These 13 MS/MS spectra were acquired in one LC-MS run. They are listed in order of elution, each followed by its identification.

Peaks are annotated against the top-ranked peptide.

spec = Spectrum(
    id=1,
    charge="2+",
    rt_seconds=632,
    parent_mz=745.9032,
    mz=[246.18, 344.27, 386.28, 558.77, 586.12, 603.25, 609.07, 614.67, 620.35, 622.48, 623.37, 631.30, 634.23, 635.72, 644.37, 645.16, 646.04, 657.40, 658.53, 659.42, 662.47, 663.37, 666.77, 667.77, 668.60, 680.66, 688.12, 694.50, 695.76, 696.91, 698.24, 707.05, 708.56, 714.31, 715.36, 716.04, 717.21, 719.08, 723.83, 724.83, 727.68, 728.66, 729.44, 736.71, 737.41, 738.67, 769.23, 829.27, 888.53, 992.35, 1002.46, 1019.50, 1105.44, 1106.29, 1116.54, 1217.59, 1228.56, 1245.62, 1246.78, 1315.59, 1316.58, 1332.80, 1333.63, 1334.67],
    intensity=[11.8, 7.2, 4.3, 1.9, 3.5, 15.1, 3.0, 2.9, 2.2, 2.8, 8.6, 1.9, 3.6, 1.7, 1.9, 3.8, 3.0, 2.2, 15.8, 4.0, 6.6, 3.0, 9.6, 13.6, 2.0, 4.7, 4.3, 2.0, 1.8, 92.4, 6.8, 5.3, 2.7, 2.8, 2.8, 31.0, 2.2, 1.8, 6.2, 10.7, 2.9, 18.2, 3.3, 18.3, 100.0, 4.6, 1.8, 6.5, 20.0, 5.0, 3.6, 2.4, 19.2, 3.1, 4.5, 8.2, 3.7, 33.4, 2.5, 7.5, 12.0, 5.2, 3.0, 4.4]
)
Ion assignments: y2 246.18, y5 603.25, y7 829.27, y8 992.35, y9 1105.44, b1 386.28, b3 662.47, b5 888.53, b6 1002.46, b7 1116.54, b8 1245.62, b8++ 623.37, b9 1316.58, y6-H2O 714.31, y6-NH3 715.36, b3-H2O 644.37, b8-NH3 1228.56, a8 1217.59, precursor-H2O++ 736.71, b3 13C 663.37, y9 13C 1106.29, b8 13C 1246.78
Match: [+229.1629]-RLYPENNEAR
Confidence: firm
Elemental formula: C61[13C]4H104N19[15N]O20
Cleavages seen: 8 of 9
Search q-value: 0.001
Order taken from the database: P4-E5

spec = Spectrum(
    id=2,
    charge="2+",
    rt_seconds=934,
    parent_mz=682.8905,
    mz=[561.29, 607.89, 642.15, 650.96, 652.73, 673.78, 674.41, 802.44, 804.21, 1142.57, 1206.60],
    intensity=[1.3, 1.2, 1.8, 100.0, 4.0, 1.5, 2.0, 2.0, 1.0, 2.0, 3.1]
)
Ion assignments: y3 561.29, y6 802.44
Match: [+229.1629]-GM[+15.9949]EGAINAK[+229.1629]
Confidence: good
Elemental formula: C52[13C]8H103N13[15N]2O18S
Cleavages seen: 2 of 8
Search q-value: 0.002
Order taken from the database: G1-E3, G4-I6, N7-K9

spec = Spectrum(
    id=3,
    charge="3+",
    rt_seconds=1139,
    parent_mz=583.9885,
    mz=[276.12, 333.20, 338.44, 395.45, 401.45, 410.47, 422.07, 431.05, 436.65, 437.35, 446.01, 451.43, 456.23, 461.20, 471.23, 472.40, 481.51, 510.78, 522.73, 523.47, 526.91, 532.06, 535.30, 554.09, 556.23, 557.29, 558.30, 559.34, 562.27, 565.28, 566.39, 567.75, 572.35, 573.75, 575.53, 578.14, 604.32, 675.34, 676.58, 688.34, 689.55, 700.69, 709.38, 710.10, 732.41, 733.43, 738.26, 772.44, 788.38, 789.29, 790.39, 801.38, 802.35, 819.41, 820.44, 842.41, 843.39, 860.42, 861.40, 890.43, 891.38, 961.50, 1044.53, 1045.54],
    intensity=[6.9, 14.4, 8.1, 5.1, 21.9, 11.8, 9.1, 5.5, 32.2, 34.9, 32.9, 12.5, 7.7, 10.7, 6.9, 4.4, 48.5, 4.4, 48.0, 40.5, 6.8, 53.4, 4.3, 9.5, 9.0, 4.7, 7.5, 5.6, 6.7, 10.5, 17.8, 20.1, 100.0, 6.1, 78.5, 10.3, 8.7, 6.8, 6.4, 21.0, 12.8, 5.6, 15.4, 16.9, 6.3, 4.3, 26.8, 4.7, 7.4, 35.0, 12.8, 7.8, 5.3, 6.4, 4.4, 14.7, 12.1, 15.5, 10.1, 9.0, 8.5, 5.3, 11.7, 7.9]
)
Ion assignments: y2 276.12, y3 333.20, y4 461.20, y6 688.34, y7 789.29, y8 860.42, y12++ 573.75, b4 604.32, b5 675.34, b6 732.41, b7 819.41, b8 890.43, b8++ 446.01, b9 961.50, b9++ 481.51, b10++ 532.06, b13++ 709.38, b14++ 738.26, b15++ 788.38, y5-NH3 558.30, y7-NH3 772.44, y8-H2O 842.41, b7-H2O 801.38, b8-H2O++ 436.65, b10-H2O 1044.53, b10-H2O++ 522.73, precursor-H2O+++ 578.14, y7 13C 790.39, b7 13C 820.44, y8 13C 861.40, b10-H2O 13C 1045.54
Match: [+229.1629]-FGVAAGSAATLNQGTR
Confidence: firm
Elemental formula: C72[13C]4H125N22[15N]O24
Cleavages seen: 11 of 15
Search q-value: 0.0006
Order taken from the database: F1-A4, L11-N12

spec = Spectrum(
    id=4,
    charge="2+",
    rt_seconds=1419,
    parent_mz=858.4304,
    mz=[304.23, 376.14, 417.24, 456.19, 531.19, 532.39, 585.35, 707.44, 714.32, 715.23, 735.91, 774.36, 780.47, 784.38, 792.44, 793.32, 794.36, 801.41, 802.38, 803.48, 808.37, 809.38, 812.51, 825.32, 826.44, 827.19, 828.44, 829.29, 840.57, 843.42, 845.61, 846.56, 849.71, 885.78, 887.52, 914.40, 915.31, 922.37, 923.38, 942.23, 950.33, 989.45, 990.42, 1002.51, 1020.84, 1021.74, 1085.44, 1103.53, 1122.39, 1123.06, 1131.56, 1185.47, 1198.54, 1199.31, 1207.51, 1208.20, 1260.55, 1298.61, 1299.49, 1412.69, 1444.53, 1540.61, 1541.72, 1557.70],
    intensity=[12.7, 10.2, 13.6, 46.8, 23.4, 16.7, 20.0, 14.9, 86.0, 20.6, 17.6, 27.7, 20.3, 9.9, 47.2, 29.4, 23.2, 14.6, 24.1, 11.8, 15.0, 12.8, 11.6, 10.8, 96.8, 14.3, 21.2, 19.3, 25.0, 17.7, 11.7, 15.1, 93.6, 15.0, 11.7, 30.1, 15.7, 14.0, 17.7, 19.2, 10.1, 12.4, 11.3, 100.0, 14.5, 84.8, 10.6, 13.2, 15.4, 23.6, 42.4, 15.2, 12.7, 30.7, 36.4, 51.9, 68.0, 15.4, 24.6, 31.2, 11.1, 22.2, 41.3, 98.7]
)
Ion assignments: y4 456.19, y5 585.35, y6 714.32, y7 829.29, y10 1185.47, y11 1298.61, b3 531.19, b5 774.36, b6 887.52, b7 1002.51, b8 1131.56, b9 1260.55, b11 1444.53, b12 1541.72, a8 1103.53, precursor-H2O++ 849.71, y6 13C 715.23
Match: [+229.1629]-GMLNELDEEPSPR
Confidence: firm
Elemental formula: C69[13C]4H119N18[15N]O26S
Cleavages seen: 9 of 12
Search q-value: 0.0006
Order taken from the database: G1-M2, N4-E5, P10-S11

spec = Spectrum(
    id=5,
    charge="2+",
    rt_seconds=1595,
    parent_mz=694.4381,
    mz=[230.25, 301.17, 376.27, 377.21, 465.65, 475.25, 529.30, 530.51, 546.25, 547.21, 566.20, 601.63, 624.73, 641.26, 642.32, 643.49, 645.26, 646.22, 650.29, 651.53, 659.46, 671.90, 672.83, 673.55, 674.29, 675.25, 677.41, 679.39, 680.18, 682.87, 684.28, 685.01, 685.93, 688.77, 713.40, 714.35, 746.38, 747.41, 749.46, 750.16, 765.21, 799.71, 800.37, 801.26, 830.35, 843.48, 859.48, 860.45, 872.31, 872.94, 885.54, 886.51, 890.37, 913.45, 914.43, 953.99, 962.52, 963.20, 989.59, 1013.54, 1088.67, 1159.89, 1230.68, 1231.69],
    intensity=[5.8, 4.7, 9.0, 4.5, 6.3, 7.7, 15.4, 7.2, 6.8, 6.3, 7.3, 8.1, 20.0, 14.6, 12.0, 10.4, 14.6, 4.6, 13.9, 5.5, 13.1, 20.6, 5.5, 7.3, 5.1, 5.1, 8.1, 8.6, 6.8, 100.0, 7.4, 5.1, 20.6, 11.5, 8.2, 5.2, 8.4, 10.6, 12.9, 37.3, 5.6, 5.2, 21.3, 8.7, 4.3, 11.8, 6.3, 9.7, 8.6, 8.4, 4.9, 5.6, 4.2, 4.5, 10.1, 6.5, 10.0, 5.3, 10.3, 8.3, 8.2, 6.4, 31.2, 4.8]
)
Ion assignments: y1 376.27, y2 475.25, y3 546.25, y5 746.38, y6 859.48, b1 301.17, b3 529.30, b5 713.40, b7 913.45, a7 885.54
Match: [+229.1629]-AVEIAEAVK[+229.1629]
Confidence: good
Elemental formula: C57[13C]8H112N12[15N]2O18
Cleavages seen: 7 of 8
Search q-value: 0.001
Order taken from the database: V2-E3

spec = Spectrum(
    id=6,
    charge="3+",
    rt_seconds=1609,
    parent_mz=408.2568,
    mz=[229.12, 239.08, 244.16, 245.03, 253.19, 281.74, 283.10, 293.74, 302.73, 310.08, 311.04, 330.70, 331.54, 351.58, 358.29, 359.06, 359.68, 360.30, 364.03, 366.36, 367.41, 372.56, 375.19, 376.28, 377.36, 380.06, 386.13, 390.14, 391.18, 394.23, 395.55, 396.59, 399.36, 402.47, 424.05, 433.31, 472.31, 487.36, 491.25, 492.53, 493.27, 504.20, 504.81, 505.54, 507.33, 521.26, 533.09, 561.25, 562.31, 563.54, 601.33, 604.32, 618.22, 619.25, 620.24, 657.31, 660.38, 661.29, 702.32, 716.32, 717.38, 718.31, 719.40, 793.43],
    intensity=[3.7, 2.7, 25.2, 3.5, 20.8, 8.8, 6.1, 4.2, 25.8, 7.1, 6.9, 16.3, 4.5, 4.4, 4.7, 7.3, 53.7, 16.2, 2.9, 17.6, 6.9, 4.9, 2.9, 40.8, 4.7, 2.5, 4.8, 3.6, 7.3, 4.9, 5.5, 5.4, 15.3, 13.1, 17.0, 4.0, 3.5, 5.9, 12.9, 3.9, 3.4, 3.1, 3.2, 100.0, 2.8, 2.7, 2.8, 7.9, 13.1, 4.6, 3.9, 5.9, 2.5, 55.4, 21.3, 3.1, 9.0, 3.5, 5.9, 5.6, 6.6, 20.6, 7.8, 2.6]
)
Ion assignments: y1 376.28, y2 433.31, y5 717.38, b2 505.54, b3 604.32, b3++ 302.73, b4 718.31, b6++ 424.05, b4++ or y5++ 359.68, b4 13C 719.40
Match: [+229.1629]-FQVNAGK[+229.1629] as its M+1 isotope
Confidence: good
Other possibilities: [+229.1629]-AGFRGEK[+229.1629] (speculative)
The evidence is split between these peptides.
Elemental formula: C50[13C]8H94N12[15N]2O14
Cleavages seen: 5 of 6
Order taken from the database: F1-Q2

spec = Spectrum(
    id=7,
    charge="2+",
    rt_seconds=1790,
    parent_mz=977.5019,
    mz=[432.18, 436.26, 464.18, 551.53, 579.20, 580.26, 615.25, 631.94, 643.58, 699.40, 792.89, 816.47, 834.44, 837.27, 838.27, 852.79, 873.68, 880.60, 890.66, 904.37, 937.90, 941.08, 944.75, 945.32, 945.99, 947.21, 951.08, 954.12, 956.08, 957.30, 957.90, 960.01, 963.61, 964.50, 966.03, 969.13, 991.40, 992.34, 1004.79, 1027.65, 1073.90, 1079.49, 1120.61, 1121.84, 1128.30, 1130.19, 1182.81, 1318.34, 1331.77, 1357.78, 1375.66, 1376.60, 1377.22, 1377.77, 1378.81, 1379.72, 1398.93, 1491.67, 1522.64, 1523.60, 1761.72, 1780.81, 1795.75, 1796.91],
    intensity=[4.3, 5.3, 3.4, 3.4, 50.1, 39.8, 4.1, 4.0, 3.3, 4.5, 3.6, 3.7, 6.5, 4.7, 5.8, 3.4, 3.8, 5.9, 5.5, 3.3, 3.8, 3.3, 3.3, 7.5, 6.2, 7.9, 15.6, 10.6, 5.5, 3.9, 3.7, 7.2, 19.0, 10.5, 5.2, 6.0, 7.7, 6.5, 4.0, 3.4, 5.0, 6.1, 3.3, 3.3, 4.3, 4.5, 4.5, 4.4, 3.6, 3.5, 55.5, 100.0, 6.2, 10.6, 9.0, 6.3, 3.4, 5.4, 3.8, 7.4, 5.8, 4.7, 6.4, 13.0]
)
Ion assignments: y8 834.44, y9 963.61, y13 1375.66, b2 464.18, b3 579.20, b7 991.40, b8 1120.61, y6-NH3 615.25, y8-H2O 816.47, y9-H2O 945.32, y13-H2O 1357.78, b15-H2O 1761.72, a2 436.26, y9 13C 964.50
Match: [+229.1629]-FSDPTVDETTGSVTLR
Confidence: good
Elemental formula: C81[13C]4H137N20[15N]O31
Cleavages seen: 4 of 15
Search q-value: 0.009
Order taken from the database: F1-S2, P4-D7, T9-R16

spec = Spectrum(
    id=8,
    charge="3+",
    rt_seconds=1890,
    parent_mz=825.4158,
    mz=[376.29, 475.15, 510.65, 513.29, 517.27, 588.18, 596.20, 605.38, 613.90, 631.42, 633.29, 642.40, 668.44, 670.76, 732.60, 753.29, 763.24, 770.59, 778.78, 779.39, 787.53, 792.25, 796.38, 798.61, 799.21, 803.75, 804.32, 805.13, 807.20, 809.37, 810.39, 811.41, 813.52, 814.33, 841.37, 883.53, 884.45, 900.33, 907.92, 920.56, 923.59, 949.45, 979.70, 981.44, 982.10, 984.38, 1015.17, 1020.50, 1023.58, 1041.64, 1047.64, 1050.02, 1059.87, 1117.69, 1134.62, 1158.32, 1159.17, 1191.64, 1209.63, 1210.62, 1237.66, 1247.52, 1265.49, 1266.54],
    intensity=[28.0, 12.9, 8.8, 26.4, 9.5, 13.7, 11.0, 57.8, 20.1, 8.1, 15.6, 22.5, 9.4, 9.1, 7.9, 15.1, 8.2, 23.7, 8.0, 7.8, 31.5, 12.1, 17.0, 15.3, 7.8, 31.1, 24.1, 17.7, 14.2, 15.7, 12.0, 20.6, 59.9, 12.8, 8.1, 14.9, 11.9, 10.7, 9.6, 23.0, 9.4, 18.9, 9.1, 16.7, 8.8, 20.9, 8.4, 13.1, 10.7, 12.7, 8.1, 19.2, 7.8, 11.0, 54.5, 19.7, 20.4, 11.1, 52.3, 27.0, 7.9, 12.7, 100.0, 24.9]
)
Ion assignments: y1 376.29, y2 513.29, y3 642.40, y4 770.59, y5 883.53, y8 1209.63, y8++ 605.38, y9++ 670.76, y15++ 979.70, b2 517.27, b6 949.45, b7 1020.50, b8 1134.62, b9 1265.49, b9++ 633.29, b12++ 796.38, b15++ 981.44, b16++ 1050.02, b12-H2O++ 787.53, a9 1237.66, y8 13C 1210.62, b9 13C 1266.54
Match: [+229.1629]-TWMGDEANMPQTLQEHK[+229.1629]
Confidence: firm
Elemental formula: C101[13C]8H170N26[15N]2O33S2
Cleavages seen: 10 of 16
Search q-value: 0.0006
Order taken from the database: T1-W2, M3-E6, P10-T12

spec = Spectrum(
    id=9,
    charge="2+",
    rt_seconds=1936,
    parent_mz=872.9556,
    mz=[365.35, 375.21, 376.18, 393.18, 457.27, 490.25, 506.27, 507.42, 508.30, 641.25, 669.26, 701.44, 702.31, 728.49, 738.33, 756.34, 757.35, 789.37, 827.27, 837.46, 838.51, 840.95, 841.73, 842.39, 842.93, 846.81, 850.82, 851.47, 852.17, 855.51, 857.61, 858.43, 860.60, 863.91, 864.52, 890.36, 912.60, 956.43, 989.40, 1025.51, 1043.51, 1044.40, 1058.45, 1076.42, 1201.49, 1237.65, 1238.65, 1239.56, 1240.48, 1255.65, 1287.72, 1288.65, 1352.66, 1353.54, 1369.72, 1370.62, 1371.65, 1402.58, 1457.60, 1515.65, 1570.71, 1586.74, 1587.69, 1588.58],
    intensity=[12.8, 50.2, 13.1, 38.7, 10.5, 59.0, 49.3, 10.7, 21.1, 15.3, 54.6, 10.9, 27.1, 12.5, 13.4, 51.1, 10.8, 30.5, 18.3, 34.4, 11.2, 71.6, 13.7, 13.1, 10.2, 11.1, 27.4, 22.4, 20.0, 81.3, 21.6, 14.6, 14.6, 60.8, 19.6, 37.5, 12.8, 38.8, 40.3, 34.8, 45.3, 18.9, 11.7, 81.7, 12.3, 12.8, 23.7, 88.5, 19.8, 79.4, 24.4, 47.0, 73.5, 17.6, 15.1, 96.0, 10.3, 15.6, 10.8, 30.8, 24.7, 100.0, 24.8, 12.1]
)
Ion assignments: y3 375.21, y4 490.25, y6 702.31, y7 789.37, y8 890.36, y9 989.40, y10 1076.42, y11 1239.56, y12 1352.66, b1 393.18, b2 506.27, b3 669.26, b4 756.34, b5 855.51, b6 956.43, b7 1043.51, b9 1255.65, b10 1370.62, b11 1457.60, b12 1570.71, y10-H2O 1058.45, b4-H2O 738.33, b5-H2O 837.46, b7-H2O 1025.51, b9-H2O 1237.65, a3 641.25, precursor-H2O++ 863.91, y3 13C 376.18, b2 13C 507.42, b4 13C 757.35, b5-H2O 13C 838.51, b7 13C 1044.40, y11 13C 1240.48, y12 13C 1353.54, b10 13C 1371.65
Match: [+229.1629]-YLYSVTSPDDSLR
Confidence: firm
Elemental formula: C75[13C]4H122N17[15N]O26
Cleavages seen: 11 of 12
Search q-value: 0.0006
Order taken from the database: P8-D9

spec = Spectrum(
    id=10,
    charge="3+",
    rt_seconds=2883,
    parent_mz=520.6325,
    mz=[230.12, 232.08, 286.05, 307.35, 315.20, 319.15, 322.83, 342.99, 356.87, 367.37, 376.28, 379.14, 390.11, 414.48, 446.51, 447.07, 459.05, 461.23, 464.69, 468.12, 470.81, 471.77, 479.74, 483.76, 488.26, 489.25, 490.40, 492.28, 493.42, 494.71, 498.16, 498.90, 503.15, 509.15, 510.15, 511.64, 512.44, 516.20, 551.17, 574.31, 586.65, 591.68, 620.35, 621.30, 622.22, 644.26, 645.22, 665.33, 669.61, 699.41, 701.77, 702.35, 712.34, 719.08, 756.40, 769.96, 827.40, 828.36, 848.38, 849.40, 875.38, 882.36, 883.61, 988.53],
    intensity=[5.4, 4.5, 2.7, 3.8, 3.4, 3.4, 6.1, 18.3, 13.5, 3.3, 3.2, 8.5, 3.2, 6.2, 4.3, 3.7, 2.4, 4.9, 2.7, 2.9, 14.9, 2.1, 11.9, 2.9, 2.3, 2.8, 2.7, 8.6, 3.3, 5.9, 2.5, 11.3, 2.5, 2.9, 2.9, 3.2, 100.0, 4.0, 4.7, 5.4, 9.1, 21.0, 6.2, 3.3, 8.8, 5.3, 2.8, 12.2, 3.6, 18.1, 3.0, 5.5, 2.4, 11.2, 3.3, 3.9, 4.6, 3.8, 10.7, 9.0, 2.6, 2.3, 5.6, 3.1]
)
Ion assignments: y2 232.08, y3 379.14, y4 492.28, y5 620.35, y6++ 367.37, y7 848.38, y10++ 586.65, y11++ 622.22, b3 516.20, b5 712.34, b5++ 356.87, b6 827.40, b7++ 470.81, b9++ 591.68, b10++ 665.33, a3 488.26, y4 13C 493.42, y5 13C 621.30
Match: [+229.1629]-SAQPVDIQIFGR
Confidence: good
Elemental formula: C67[13C]4H115N18[15N]O20
Cleavages seen: 9 of 11
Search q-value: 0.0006
Order taken from the database: P4-V5, G11-R12

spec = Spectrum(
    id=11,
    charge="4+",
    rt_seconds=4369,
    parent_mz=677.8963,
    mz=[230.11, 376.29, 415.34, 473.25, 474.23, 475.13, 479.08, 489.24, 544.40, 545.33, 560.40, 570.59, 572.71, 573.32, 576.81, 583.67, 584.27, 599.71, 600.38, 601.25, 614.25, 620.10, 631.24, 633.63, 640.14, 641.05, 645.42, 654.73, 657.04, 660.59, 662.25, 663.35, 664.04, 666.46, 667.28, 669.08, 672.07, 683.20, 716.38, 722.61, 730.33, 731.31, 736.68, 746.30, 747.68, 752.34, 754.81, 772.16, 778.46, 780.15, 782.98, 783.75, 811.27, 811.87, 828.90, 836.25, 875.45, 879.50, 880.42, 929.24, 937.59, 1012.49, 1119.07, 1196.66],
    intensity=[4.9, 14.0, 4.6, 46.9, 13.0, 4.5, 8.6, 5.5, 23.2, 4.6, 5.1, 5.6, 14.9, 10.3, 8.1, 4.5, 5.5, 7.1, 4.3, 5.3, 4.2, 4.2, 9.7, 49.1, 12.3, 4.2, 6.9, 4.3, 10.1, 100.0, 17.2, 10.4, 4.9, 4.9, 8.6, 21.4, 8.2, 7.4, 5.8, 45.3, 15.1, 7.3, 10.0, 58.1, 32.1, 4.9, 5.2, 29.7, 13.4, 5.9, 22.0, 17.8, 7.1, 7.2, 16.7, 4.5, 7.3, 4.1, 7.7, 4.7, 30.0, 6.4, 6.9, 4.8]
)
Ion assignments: y1 376.29, y2 473.25, y3 544.40, y5 730.33, y7++ 573.32, y10++ 722.61, y11++ 772.16, b7 875.45, b10++ 633.63, b12++ 747.68, b13++ 782.98, y2 13C 474.23, y3 13C 545.33, y5 13C 731.31
Match: [+229.1629]-TSSTGLVYQVVEAGK[+229.1629]GEAPK[+229.1629]
Confidence: firm
Elemental formula: C112[13C]12H205N26[15N]3O37
Cleavages seen: 9 of 19
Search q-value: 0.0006
Order taken from the database: T1-V7, Y8-Q9, V11-E12, G14-K15, G16-E17

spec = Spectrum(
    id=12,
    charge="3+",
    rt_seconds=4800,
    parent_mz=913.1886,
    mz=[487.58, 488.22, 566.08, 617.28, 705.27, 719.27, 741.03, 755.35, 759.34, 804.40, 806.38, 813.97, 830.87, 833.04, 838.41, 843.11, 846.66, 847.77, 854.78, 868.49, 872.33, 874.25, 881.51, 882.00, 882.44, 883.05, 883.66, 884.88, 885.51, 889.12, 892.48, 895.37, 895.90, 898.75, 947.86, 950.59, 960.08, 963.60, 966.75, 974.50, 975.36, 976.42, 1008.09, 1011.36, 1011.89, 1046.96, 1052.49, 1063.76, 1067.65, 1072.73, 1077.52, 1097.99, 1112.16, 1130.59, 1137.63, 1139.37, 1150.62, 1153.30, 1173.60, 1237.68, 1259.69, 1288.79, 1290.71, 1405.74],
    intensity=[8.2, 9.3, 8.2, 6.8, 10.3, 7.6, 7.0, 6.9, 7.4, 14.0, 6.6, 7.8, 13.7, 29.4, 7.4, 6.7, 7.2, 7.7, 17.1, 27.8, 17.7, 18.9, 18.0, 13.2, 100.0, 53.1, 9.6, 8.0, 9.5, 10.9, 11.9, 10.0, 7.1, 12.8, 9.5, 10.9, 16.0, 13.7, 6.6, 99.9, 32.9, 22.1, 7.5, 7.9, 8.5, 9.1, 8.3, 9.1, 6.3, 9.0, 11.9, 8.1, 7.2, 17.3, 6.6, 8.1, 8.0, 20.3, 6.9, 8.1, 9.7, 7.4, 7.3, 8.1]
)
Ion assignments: y7 974.50, y9 1130.59, y9++ 566.08, y15++ 892.48, b10++ 705.27, b12++ 804.40, b13++ 833.04, b14++ 882.44, b5-H2O 838.41, y2-NH3 or y7++ 488.22, y7 13C 975.36
Match: [+229.1629]-MQTEHVILLNAQGVPTGTLEK[+229.1629]
Confidence: good
Elemental formula: C115[13C]8H207N29[15N]2O36S
Cleavages seen: 5 of 20
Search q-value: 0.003
Order taken from the database: M1-V6, I7-N10, A11-Q12, P15-K21

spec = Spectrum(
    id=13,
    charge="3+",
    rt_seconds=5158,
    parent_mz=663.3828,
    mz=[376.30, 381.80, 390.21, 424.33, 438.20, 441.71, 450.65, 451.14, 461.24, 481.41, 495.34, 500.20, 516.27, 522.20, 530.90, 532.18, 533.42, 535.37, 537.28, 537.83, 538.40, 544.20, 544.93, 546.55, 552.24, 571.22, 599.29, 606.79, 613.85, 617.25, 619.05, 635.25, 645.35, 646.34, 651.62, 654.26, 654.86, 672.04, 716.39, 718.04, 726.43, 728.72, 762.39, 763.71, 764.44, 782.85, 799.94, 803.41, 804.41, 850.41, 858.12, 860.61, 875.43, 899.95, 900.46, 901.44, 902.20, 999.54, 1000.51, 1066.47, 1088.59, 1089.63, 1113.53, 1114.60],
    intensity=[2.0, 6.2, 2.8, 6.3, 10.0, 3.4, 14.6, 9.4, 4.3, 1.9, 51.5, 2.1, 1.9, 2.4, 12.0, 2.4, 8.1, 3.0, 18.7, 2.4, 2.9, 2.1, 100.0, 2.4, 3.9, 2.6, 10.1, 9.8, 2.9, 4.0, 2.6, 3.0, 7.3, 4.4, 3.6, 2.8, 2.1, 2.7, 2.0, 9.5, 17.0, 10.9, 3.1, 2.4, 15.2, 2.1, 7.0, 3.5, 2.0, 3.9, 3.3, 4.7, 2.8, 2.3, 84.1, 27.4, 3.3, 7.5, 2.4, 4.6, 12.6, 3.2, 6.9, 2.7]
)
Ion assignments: y4 516.27, y5 617.25, y6 803.41, y7 900.46, y7++ 450.65, y8 999.54, y9 1113.53, y10++ 613.85, y13++ 726.43, b2 424.33, b3 537.28, b6 762.39, b7 875.43, b7++ 438.20, b8++ 495.34, b9 1088.59, b9++ 544.93, b14++ 858.12, y5-H2O 599.29, y6 13C 804.41, y7 13C 901.44, y8 13C 1000.51, b9 13C 1089.63, y9 13C 1114.60
Match: [+229.1629]-GHIPGALNVPWTELVR
Confidence: firm
Elemental formula: C89[13C]4H147N24[15N]O23
Cleavages seen: 10 of 15
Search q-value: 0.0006
Order taken from the database: G1-H2, P4-A6, E13-L14, V15-R16

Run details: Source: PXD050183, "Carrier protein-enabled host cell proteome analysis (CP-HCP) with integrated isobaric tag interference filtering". The sample analysed here came from Escherichia coli. Digestion was done with trypsin. Tandem mass spectra were obtained on Orbitrap Fusion by means of CID fragmentation. MS2 resolution: low (0.5 m/z tolerance).